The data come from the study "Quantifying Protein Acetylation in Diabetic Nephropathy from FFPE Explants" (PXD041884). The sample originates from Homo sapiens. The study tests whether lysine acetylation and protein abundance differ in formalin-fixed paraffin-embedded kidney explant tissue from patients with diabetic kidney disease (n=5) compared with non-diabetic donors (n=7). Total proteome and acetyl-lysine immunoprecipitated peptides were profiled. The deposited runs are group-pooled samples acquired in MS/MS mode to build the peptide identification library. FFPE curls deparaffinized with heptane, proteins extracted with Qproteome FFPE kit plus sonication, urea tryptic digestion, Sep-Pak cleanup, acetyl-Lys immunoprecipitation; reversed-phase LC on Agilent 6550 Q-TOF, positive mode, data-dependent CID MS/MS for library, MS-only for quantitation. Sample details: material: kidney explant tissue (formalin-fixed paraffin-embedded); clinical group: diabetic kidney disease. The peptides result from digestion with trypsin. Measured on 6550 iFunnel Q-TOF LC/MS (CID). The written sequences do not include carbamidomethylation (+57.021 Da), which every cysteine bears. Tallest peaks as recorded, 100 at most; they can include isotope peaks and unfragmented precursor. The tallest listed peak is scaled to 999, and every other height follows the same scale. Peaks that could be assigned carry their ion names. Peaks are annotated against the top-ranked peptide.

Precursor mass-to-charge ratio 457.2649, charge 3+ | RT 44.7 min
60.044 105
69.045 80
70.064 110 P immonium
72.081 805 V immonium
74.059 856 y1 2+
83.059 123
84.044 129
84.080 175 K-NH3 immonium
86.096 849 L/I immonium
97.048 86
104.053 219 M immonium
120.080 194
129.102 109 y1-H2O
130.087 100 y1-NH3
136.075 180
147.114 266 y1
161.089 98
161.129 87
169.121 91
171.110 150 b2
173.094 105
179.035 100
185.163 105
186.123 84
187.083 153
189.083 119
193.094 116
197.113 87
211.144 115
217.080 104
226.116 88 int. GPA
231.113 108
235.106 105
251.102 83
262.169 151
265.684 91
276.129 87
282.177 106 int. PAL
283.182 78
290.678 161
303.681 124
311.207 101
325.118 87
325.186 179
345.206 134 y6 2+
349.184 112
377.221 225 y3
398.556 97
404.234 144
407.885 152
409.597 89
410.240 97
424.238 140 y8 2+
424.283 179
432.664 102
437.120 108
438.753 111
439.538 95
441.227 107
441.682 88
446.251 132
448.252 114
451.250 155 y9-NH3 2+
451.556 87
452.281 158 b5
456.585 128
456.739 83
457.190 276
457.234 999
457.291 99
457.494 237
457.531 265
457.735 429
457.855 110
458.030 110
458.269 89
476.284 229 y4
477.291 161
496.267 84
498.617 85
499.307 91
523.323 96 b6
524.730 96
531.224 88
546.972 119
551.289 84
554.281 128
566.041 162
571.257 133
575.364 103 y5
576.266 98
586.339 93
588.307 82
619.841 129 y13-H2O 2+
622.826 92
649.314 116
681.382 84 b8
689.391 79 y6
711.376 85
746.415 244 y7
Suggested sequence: LGPALATGNVVVMK
Certainty: 99%
Mods: none
Chemical formula: C61H108N16O17S
Monoisotopic mass: 1368.7799 Da
Intensity explained: 36%
Cleavages seen: 9 of 13
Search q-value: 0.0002
Source protein: Aldehyde dehydrogenase, mitochondrial (ALDH2, P05091)
Position in protein: 196-209
Measured neutral mass: 1368.773 Da
Stretches of unproven order: L1-G2, P3-L5, V12-M13